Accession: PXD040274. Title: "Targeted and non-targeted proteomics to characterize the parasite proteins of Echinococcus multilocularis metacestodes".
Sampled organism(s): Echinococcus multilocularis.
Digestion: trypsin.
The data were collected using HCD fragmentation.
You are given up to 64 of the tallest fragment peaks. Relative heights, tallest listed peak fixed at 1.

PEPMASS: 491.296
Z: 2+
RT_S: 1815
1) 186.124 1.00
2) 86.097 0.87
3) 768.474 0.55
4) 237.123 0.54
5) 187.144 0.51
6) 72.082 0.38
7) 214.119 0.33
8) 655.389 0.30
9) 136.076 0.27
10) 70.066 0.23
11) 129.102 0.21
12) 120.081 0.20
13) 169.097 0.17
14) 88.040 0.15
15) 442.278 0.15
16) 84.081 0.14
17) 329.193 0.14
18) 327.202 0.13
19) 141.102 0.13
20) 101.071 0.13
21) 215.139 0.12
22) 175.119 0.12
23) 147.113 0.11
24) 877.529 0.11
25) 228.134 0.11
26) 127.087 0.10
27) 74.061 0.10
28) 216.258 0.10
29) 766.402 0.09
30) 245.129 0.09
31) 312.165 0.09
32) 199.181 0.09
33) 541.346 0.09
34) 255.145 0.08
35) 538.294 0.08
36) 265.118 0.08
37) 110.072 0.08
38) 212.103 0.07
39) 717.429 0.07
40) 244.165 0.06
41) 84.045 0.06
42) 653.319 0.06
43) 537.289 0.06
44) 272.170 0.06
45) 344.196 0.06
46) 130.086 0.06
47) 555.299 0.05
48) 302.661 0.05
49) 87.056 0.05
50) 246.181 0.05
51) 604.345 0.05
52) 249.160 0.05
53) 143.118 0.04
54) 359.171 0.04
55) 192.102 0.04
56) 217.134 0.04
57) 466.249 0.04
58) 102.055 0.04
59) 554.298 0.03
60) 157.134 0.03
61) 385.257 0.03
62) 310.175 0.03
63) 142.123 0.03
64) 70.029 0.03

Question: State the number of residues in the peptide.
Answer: Peptide length = 9 residues.

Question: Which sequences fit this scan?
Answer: NVLNVLGPR, 0.99

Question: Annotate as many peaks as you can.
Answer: 70.066 is imm. P, 72.082 is imm. V, 86.097 is imm. L/I, 87.056 is a1, 175.119 is y1, 186.124 is a2, 214.119 is b2, 228.134 is internal LN, 255.145 is y2-17, 272.170 is y2, 310.175 is b3-17, 312.165 is y3-17, 327.202 is b3, 329.193 is y3, 442.278 is y4, 541.346 is y5, 655.389 is y6, 768.474 is y7

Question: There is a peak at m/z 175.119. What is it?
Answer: That peak, m/z 175.119, is y1: the last residue (R), charge 1+.

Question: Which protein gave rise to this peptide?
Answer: Nischarin (EmuJ_000112400, A0A087VYU0), residues 477 to 485.

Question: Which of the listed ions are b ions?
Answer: b2 and b3.